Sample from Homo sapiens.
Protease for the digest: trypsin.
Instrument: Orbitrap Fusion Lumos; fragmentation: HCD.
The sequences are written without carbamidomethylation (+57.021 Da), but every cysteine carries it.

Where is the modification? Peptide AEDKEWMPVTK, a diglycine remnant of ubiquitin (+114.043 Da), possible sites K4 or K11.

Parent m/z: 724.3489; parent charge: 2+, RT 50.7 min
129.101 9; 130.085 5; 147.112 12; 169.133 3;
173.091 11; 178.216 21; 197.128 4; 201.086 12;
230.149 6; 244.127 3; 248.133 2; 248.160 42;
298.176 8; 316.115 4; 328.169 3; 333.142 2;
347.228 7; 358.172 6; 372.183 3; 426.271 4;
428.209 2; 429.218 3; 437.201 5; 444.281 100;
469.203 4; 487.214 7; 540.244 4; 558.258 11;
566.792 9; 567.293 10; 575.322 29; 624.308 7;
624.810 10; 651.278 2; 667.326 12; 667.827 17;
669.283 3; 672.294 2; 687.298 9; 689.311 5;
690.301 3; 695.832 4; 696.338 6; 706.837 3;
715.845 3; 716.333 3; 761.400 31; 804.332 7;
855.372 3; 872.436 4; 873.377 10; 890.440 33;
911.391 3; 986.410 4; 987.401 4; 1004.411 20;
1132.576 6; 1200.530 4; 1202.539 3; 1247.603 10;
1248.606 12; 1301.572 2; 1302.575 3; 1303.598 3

The site turns out to be K4: AEDK(+114.04)EWMPVTK. Placement on K4 fits y2 at 248.160, y4 at 444.281 and y7 at 890.440; placement on K11 does not.

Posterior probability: 0.99
Peak labels:
  444.281 y4
  248.160 y2
  890.440 y7
  761.400 y6
  575.322 y5
  1004.411 b7
  201.086 b2
  1248.606 y9 13C
  147.112 y1
  558.258 b4
  173.091 a2
  567.293 y8++ 13C
  624.810 y9++ 13C
  1247.603 y9
  873.377 b6
  566.792 y8++
  687.298 b5
  129.101 y1-H2O
  298.176 PVT internal
  624.308 y9++
  347.228 y3
  487.214 EDK(+114.04) internal
  230.149 y2-H2O
  1132.576 y8
  358.172 DK(+114.04) internal
  689.311 K(+114.04)EWM internal
  130.085 y1-NH3
  1200.530 b9
  316.115 b3
  540.244 b4-H2O
  986.410 b7-H2O
  469.203 EDK(+114.04)-H2O internal
  872.436 y7-H2O
  197.128 PV internal
  426.271 y4-H2O
  669.283 b5-H2O
  169.133 PV-CO internal
  429.218 MPVT internal
  1302.575 b10 13C
  328.169 MPV internal
  855.372 b6-H2O
  1301.572 b10